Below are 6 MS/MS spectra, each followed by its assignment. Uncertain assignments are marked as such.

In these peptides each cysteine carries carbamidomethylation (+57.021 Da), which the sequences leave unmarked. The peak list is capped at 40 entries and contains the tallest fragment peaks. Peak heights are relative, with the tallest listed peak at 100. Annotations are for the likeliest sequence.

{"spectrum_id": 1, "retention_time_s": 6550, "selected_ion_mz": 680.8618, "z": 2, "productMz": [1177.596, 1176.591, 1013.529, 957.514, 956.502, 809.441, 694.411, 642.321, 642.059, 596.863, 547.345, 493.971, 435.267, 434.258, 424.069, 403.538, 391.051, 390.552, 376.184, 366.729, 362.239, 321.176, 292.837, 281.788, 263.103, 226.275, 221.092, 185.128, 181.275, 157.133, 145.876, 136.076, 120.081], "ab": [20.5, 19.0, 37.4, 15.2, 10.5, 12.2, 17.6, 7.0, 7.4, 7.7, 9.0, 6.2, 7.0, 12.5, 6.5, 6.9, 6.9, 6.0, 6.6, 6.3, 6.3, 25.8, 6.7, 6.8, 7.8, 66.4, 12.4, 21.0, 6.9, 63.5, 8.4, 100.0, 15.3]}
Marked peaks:
136.08  imm Y
157.13  a2
1013.53  y9
321.18  y3
185.13  b2
1177.60  y10 isotope
1176.59  y10
694.41  y6
120.08  imm F
434.26  y4
221.09  YG internal
809.44  y7
956.50  y8
547.35  y5
263.10  FD internal
376.18  DFL internal
Potential peptides:
1. ALYGFDFLLSSK (0.99)
Modified residues: none; Theoretical neutral mass: 1359.7075 Da; Organism: Chlamydomonas reinhardtii

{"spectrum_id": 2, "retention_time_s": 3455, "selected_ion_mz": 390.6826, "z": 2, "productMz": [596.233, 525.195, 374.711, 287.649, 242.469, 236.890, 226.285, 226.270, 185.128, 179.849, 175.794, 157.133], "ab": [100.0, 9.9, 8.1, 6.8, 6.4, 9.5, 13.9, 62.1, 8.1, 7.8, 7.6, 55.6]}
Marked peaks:
596.23  y5
157.13  a2
185.13  b2
Potential peptides:
1. LADCSSK (0.60)

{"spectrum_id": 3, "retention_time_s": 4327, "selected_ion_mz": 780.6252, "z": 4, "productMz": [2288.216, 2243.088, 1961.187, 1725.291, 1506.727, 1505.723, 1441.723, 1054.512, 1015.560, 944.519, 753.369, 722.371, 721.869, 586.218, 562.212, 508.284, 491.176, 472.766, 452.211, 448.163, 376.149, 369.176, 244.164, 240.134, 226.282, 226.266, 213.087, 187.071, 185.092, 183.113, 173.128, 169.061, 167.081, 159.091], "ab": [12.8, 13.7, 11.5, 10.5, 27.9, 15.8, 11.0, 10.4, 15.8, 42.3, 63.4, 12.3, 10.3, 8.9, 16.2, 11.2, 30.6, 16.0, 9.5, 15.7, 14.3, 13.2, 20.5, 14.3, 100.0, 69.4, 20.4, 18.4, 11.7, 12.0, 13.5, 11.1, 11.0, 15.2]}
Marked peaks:
753.37  y13(2+)
944.52  y8
491.18  PDYD internal
1506.73  y13 isotope
244.16  y2
187.07  b2
562.21  PDYDA internal
472.77  y8(2+)
1505.72  y13
1015.56  y9
448.16  WM(+15.99)N internal
159.09  imm W
376.15  PDY internal
369.18  b4-H2O
508.28  y9(2+)
169.06  b2-H2O
1441.72  y13-CH4SO
1054.51  b11
Potential peptides:
1. EGVTTATSHGLWM(+15.99)NIPDYDAPTQM(+15.99)VKPK (0.60)

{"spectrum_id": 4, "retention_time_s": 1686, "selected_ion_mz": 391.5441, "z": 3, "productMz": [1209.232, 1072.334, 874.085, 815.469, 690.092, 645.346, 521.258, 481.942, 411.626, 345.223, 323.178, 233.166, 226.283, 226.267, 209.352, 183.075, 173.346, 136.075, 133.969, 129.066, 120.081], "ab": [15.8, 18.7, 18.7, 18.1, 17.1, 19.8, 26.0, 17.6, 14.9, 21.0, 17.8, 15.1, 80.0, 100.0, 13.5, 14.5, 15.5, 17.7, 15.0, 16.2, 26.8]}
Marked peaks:
345.22  y3
645.35  y5
815.47  y7
323.18  y5(2+)
136.08  imm Y
Potential peptides:
1. GQATAVYHVAR (0.90)
Modified residues: none; Theoretical neutral mass: 1171.6098 Da; Organism: Chlamydomonas reinhardtii

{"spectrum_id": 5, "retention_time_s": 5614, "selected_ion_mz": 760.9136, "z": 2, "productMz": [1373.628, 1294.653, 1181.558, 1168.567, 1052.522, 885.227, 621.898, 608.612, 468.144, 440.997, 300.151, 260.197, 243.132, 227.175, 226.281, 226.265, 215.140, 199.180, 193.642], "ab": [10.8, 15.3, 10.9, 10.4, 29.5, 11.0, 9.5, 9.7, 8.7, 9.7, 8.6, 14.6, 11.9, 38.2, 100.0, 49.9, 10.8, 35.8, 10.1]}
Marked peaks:
227.18  b2
199.18  a2
1052.52  y10
1294.65  y12
260.20  y2
1181.56  y11
Potential peptides:
1. LLLEGGYATLDDLK (0.90)
Modified residues: none; Theoretical neutral mass: 1519.8134 Da

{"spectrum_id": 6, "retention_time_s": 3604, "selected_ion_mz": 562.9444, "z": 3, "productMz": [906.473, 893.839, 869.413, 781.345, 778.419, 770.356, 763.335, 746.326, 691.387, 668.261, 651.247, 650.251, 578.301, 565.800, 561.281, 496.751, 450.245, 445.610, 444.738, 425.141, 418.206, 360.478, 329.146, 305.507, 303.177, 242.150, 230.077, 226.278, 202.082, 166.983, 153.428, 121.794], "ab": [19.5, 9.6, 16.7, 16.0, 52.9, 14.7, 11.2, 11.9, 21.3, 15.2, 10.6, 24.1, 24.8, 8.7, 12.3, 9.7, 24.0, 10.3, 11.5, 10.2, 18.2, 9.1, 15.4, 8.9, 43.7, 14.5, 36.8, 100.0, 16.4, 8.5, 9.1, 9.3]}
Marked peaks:
778.42  y7
303.18  y3
578.30  y5
650.25  b6-H2O
450.25  y4
691.39  y6
906.47  y8
781.35  b7
668.26  b6
242.15  LQ internal
561.28  y5-NH3
444.74  y8-H2O(2+)
763.34  b7-H2O
Potential peptides:
1. QHADESLQSLQFGAR (0.99)
Modified residues: none; Theoretical neutral mass: 1685.8121 Da; Organism: Chlamydomonas reinhardtii

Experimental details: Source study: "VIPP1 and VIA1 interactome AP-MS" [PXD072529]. Species in the dataset: Synechocystis sp. PCC 6803 and Chlamydomonas reinhardtii. Recorded for this sample: extract: co-immunoprecipitation eluate, in-gel trypsin digest. Enzyme used for proteolysis: trypsin. Fragmentation by HCD.